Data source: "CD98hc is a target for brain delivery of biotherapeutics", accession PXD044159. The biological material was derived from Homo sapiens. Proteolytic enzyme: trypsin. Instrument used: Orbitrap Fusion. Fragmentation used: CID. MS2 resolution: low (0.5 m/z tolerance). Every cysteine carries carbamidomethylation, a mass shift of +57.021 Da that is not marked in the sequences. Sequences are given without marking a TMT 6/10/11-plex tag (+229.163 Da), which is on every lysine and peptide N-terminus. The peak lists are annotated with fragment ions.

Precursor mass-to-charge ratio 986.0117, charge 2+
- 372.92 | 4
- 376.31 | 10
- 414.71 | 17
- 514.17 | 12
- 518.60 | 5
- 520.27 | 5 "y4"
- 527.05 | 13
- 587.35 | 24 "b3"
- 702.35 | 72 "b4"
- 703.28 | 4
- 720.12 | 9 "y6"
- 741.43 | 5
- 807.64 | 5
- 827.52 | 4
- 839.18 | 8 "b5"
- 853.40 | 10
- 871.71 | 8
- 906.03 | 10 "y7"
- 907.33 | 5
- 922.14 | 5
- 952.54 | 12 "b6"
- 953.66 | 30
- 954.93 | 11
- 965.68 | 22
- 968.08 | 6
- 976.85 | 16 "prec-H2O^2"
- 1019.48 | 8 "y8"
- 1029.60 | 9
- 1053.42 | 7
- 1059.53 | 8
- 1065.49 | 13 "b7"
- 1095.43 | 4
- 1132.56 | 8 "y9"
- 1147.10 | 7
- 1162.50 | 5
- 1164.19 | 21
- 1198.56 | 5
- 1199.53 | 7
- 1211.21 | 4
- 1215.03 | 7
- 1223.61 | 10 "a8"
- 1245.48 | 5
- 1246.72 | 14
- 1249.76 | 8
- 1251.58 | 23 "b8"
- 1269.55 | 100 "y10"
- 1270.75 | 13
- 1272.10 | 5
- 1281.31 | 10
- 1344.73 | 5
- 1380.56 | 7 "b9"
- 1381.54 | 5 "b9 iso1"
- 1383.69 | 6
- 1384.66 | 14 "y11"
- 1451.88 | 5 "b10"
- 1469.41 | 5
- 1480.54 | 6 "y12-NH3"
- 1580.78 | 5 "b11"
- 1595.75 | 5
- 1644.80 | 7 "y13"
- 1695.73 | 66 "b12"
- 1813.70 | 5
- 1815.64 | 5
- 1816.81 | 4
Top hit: PFLDHLIWEAEDTR
How sure: firm
Other contenders: nothing close
Molecular formula: C88[13C]4H136N21[15N]O26; Monoisotopic mass: 1970.0101 Da; Bond coverage: 11 of 13; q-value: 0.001; From protein: Laminin subunit beta-2 (LAMB2, P55268); Location: 562-575; Protein's organism: Homo sapiens; Residues whose order the peaks leave open: F2-L3, T13-R14